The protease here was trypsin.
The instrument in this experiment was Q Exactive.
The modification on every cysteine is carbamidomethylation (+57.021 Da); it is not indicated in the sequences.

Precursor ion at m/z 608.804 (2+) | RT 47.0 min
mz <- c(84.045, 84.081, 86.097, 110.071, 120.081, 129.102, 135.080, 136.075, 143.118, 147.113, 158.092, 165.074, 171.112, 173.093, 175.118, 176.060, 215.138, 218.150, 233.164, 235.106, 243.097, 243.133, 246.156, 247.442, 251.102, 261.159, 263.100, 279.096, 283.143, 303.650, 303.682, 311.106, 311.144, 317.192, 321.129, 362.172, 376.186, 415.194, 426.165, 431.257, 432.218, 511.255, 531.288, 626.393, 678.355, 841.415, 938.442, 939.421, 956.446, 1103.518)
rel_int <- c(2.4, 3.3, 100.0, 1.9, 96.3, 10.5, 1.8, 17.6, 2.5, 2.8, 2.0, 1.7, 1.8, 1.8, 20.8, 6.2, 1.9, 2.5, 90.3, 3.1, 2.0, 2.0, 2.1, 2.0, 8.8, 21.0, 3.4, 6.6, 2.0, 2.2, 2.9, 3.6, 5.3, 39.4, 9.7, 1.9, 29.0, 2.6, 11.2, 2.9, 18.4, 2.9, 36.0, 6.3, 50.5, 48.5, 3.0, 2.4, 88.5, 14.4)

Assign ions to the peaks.
86.097: immonium L/I | 120.081: immonium F | 136.075: immonium Y | 158.092: y1-NH3 | 175.118: y1 | 233.164: a2 | 235.106: internal FD-CO | 246.156: y2 | 251.102: internal DY-CO | 261.159: b2 | 263.100: internal FD | 279.096: internal DY | 317.192: y3 | 362.172: internal FVD | 376.186: b3 | 415.194: y4-NH3 | 426.165: internal FDY | 432.218: y4 | 531.288: y5 | 678.355: y6 | 841.415: y7 | 938.442: y8-H2O | 939.421: y8-NH3 | 956.446: y8 | 1103.518: y9

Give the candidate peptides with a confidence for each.
1. LFDYFVDAAR - almost certain

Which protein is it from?
D-aminoacyl-tRNA deacylase (dtd, A0AB74DBD4, Burkholderia ubonensis), residues 110 to 119.